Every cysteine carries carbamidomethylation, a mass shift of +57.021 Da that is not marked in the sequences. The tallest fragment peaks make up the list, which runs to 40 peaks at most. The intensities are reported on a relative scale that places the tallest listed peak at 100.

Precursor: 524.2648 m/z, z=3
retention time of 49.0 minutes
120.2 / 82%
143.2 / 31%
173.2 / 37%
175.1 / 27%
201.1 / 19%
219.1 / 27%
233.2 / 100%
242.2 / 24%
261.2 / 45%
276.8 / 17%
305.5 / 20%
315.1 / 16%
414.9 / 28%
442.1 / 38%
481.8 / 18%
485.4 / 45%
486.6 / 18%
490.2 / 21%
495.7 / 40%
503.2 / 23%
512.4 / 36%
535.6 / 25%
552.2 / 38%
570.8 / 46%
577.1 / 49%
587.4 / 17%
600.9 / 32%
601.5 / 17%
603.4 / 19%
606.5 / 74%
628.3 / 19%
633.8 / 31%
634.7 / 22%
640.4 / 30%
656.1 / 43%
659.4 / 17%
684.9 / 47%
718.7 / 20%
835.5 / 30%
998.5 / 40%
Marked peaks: 175.1 y1, 512.4 y4, 640.4 y5, 442.1 y7^2, 998.5 y8, 535.6 y9^2, 570.8 y10^2, 606.5 y11^2, 656.1 y12^2, 261.2 b2, 233.2 a2, 120.2 imm F
Proposed peptides:
#1 IFVAAADGWQEAHR, confident, 99%
Mods: none | Theoretical neutral mass: 1569.7688 Da | Precursor error: +2.4 ppm | Backbone bonds with an ion: 9 of 13 | Neutral mass: 1569.773 Da | Residues whose order the peaks leave open: I1-F2, G8-W9, E11-H13

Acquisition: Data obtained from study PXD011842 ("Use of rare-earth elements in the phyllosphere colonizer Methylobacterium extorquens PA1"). Material from Methylorubrum extorquens PA1 was analysed. Sample details: strain: PA1; material: bacterial cells. The peptides come from proteins digested with trypsin. Setup: Orbitrap Fusion, HCD. Fragment tolerance: 0.5 m/z.